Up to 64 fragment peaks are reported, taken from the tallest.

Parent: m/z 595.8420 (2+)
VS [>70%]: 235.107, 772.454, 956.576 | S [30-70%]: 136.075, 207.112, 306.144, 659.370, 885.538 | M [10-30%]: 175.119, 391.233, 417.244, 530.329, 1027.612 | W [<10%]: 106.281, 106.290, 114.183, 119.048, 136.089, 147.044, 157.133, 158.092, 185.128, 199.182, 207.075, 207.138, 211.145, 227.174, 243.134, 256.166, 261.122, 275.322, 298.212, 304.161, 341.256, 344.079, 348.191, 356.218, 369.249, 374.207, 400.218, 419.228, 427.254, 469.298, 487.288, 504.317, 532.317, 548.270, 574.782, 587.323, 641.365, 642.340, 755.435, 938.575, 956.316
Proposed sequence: YAALLELLER
Certainty: 99%
Precursor mass error: -1.0 ppm
Cleavages seen: 9 of 9
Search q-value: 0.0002
Organism: Eubacterium maltosivorans
Observed mass: 1189.669 Da
Residues whose order the peaks leave open: none
Peak labels: 136.075 = Imm-Y, 157.133 = int AL-CO, 158.092 = y1-NH3, 175.119 = y1, 185.128 = int AL, 199.182 = int LL-CO, 207.112 = a2, 227.174 = int LL, 235.107 = b2, 243.134 = int LE, 256.166 = int AAL, 298.212 = int ALL, 304.161 = y2, 306.144 = b3, 356.218 = int LLE, 369.249 = int AALL, 391.233 = a4, 400.218 = y3-NH3, 417.244 = y3, 419.228 = b4, 427.254 = int ALLE, 469.298 = int LLEL, 504.317 = a5, 530.329 = y4, 532.317 = b5, 587.323 = precursor-NH3 2+, 641.365 = y5-H2O, 642.340 = y5-NH3, 659.370 = y5, 755.435 = y6-NH3, 772.454 = y6, 885.538 = y7, 956.576 = y8, 1027.612 = y9

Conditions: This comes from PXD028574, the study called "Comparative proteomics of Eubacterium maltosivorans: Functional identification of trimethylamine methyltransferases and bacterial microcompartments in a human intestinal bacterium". In terms of species, the sample is from Eubacterium maltosivorans. Cell pellets were sonicated, reduced (DTT), denatured (urea), alkylated (acrylamide), cleaned up by PAC on speedbeads, trypsin-digested overnight; peptides analysed by nanoLC-MS/MS on an Orbitrap Exploris 480. Cleavage enzyme: trypsin. MS2 spectra: HCD, acquired on Orbitrap Exploris 480.